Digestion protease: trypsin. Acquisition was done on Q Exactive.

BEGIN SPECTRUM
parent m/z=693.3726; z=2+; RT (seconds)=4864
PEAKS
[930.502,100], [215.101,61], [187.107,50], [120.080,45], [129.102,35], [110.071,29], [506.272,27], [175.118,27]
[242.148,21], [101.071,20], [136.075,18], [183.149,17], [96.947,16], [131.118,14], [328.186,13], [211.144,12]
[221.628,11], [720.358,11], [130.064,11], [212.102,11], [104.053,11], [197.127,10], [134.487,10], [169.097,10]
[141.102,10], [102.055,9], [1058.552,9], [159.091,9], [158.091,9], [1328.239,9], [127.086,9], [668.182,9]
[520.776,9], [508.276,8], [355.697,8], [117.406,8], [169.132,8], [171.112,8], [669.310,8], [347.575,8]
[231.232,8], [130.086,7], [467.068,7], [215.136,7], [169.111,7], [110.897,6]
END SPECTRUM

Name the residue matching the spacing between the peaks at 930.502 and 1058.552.
The residue matching the gap of 128.050 is glutamine (Q), residue mass 128.059.

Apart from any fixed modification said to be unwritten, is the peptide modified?
None.

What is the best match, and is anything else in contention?
DVLQPIVDTMVR
Confidence in the match: firm

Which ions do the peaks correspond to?
mz,ion
101.071,Imm-Q
104.053,Imm-M
158.091,y1-NH3+
175.118,y1+
183.149,internal-PI-CO
187.107,a2+
211.144,internal-PI
215.101,b2+
242.148,internal-LQ
328.186,b3+
506.272,y4+
520.776,y9-H2O++
720.358,y6+
930.502,y8+
1058.552,y9+

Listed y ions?
y1, y4, y6, y8 and y9.

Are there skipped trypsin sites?
Missed cleavages: none.

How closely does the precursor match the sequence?
Since the calculated m/z is 693.3765, the error works out to -5.6 ppm.